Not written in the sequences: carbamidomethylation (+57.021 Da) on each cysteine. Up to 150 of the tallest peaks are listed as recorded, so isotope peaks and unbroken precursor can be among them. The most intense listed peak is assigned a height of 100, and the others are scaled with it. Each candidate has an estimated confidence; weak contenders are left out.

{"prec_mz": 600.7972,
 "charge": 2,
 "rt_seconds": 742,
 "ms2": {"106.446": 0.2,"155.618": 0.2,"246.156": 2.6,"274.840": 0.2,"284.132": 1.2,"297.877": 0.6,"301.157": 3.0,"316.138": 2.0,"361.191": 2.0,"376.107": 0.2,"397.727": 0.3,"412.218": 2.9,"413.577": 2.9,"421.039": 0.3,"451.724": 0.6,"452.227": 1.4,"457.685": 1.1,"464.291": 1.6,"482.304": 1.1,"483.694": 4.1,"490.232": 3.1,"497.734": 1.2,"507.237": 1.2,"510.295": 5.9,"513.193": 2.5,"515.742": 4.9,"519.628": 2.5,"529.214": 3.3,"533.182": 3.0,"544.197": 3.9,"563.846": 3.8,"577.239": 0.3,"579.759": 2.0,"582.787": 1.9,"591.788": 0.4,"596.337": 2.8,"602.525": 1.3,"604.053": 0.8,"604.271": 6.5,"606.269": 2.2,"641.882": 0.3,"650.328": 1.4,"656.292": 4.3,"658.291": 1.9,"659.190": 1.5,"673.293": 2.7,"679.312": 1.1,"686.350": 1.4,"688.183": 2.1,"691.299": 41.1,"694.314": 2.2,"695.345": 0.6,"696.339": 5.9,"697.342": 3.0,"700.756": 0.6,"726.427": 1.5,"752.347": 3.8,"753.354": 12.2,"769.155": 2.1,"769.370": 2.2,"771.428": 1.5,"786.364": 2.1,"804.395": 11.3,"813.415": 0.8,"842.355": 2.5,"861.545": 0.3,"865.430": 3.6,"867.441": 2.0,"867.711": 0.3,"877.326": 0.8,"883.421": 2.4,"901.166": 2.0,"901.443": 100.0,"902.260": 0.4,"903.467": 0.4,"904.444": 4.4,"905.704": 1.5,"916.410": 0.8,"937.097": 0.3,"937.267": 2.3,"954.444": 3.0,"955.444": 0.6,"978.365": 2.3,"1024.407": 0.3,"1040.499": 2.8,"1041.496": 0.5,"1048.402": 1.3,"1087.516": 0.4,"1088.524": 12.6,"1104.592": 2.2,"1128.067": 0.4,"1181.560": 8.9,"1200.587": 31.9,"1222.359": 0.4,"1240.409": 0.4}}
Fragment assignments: y2 = 246.156; y3 = 361.191; PISN internal = 412.218; y4 = 490.232; y9-NH3²⁺ = 507.237; b5 = 510.295; y9²⁺ = 515.742; prec-H2O²⁺ = 591.788; y5 = 604.271; PISNED internal = 656.292; y6-H2O = 673.293; y6 = 691.299; y7-H2O = 786.364; y7 = 804.395; y8-H2O = 883.421; y8 = 901.443; y10 = 1087.516; prec = 1200.587
Best candidate: LGEPISNEDAR (0.99)
Formula: C49H81N15O20 | Monoisotopic mass: 1199.5782 Da | Mass error: +1.3 ppm | Bond coverage: 9 of 10 | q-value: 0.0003 | Taxon: Phytophthora nicotianae | Observed mass: 1199.580 Da

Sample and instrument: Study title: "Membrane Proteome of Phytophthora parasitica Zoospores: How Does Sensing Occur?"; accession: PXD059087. This sample is of Phytophthora nicotianae origin. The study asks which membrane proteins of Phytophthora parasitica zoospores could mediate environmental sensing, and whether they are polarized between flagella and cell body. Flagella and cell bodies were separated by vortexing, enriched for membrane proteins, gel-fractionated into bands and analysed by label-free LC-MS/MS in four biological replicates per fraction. Conditions of this sample: material: zoospore flagella membrane fraction; time: zoospore stage; medium: V8 liquid medium, then 2% water agar for 7 days, zoospores released in water; extract: membrane-enriched (Mem-PER), SDS-PAGE gel band in-gel tryptic digest. The proteins were cleaved with trypsin. MS used: timsTOF Pro.